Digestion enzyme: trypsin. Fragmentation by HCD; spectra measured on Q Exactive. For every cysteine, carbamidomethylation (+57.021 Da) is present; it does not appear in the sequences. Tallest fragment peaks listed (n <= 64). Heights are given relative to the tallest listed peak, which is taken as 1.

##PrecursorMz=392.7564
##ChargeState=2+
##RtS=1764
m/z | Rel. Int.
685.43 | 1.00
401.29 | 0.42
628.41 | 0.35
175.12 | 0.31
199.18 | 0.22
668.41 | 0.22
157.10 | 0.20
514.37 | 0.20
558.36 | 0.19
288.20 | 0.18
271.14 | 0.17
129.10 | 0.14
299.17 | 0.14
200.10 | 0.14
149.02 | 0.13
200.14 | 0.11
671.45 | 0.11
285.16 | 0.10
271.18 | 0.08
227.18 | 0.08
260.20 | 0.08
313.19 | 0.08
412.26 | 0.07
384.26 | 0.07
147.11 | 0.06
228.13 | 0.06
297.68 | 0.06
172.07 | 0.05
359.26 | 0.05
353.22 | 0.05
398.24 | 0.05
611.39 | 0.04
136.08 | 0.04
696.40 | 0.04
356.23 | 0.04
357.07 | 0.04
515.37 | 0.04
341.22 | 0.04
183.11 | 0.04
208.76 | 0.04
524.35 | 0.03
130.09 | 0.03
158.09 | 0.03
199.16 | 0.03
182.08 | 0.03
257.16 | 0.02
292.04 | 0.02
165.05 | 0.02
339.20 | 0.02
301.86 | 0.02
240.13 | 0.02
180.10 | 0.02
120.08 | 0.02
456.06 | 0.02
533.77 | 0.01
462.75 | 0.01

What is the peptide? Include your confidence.
VGNILLR, 0.90 / VGNILIR, 0.10
These differ only by I and L, which have the same mass.

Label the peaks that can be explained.
y6 at 685.43 | y3 at 401.29 | y5 at 628.41 | y1 at 175.12 | internal IL-CO at 199.18 | y6-NH3 at 668.41 | b2 at 157.10 | y4 at 514.37 | y2 at 288.20 | b3 at 271.14 | a2 at 129.10 | internal NI-CO at 200.14 | internal GNI at 285.16 | y2-NH3 at 271.18 | internal IL at 227.18 | y3-NH3 at 384.26 | internal NI at 228.13 | internal GN at 172.07 | internal GNIL at 398.24 | y5-NH3 at 611.39 | internal NIL at 341.22 | y1-NH3 at 158.09

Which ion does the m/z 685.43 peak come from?
The identity of the m/z 685.43 peak is y6: the last 6 residues (GNILLR), charge 1+.

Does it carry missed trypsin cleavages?
No missed sites.

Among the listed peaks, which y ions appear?
y1, y2, y3, y4, y5 and y6.